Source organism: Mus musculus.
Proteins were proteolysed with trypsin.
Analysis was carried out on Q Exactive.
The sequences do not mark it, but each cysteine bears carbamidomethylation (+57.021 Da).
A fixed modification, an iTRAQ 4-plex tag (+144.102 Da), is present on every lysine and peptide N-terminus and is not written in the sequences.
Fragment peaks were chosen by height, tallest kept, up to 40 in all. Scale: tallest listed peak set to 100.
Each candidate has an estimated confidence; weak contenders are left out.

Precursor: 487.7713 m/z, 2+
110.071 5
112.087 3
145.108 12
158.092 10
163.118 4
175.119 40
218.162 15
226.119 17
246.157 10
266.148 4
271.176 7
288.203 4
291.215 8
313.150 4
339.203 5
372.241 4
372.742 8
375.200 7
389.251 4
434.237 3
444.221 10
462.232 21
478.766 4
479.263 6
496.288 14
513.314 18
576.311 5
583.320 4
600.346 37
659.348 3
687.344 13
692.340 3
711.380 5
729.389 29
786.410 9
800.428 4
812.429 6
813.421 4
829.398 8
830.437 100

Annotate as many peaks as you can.
mz,ion
175.12,y1 +R
288.20,y2 +L
513.31,y4 +PQ
600.35,y5 +S
729.39,y6 +E
246.16,b1 +T
375.20,b2 +E
462.23,b3 +S
687.34,b5 +PQ
800.43,b6 +L
158.09,y1-NH3
271.18,y2-NH3
496.29,y4-NH3
583.32,y5-NH3
711.38,y6-H2O
444.22,b3-H2O
218.16,a1
434.24,a3
659.35,a5
478.77,precursor-H2O++
479.26,precursor-NH3++
226.12,int. PQ
313.15,int. SPQ
339.20,int. PQL
112.09,immonium R-NH3
145.11,cleaved tag

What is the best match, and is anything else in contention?
TESPQLR
Assignment confidence: almost certain, 99%

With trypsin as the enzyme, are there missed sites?
It has none.

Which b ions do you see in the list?
b1, b2, b3, b5 and b6.

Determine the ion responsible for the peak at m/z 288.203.
The peak at m/z 288.203 comes from y2, that is, the last 2 residues (LR), charge 1+.